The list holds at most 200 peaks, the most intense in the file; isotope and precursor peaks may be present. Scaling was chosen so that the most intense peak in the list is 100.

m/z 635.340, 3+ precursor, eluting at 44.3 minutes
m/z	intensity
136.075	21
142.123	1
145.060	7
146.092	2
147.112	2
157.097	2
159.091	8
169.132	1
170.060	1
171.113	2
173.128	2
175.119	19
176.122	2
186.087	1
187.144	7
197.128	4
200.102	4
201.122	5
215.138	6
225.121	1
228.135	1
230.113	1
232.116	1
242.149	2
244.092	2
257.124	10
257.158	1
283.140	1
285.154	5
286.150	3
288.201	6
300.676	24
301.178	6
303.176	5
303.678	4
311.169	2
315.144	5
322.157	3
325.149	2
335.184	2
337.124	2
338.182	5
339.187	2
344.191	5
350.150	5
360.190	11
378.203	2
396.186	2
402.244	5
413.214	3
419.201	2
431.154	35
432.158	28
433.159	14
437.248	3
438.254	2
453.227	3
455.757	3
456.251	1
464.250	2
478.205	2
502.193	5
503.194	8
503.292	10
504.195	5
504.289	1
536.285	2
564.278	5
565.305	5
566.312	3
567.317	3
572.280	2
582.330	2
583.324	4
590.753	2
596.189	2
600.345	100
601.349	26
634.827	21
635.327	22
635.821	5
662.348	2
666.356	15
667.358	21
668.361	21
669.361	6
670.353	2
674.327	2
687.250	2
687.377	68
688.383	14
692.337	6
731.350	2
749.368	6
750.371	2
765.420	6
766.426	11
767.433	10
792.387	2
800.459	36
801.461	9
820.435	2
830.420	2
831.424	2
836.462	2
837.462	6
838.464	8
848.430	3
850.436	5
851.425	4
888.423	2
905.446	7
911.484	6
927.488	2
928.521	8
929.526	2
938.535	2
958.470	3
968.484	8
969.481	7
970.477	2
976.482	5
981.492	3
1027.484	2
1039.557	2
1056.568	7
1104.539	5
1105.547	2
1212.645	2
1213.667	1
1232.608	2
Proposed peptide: LTYWQGVGAQLSPTVQR
Est. probability: 0.99
Modifications: none
Bond coverage: 15 of 16
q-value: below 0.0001
Protein match: Small ribosomal subunit protein bS16 (rpsP, A0A081VCE0)
Location: 56-72
What each peak is:
175.119	y1
303.176	y2
402.244	y3
503.292	y4
600.345	y5
300.676	y5++
687.377	y6
344.191	y6++
800.459	y7
928.521	y8
1056.568	y10
215.138	b2
378.203	b3
564.278	b4
692.337	b5
749.368	b6
848.430	b7
905.446	b8
976.482	b9
1104.539	b10
286.150	y2-NH3
582.330	y5-H2O
583.324	y5-NH3
670.353	y6-NH3
335.184	y6-H2O++
911.484	y8-NH3
455.757	y8-H2O++
456.251	y8-NH3++
1039.557	y10-NH3
662.348	y13-NH3++
197.128	b2-H2O
360.190	b3-H2O
674.327	b5-H2O
731.350	b6-H2O
830.420	b7-H2O
888.423	b8-NH3
958.470	b9-H2O
187.144	a2
536.285	a4
820.435	a7
157.097	int. GV
173.128	int. LS-CO
186.087	int. QG
200.102	int. AQ
201.122	int. LS
228.135	int. VQ
242.149	int. QL
257.124	int. GAQ
285.154	int. QGV
315.144	int. WQ
350.150	int. YW
478.205	int. YWQ
136.075	immonium Y
159.091	immonium W
176.122	y1 isotope
301.178	y5++ isotope
601.349	y5 isotope
688.383	y6 isotope
750.371	b6 isotope
801.461	y7 isotope
831.424	b7-H2O isotope
929.526	y8 isotope
1105.547	b10 isotope

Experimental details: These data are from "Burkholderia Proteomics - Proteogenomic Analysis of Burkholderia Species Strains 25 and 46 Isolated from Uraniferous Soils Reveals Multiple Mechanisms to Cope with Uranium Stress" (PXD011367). The sample derives from Burkholderia sp. H5.7(2011). Sample details: strain: SRS-46; genome: SAMN08567954; material: cells; treatment: uranyl nitrate; dose: 1000 µM uranium; time: 1 day; medium: 4 M medium with 0.04% yeast extract. Enzymatic digestion was performed using trypsin. Mass spectrometer: Q Exactive.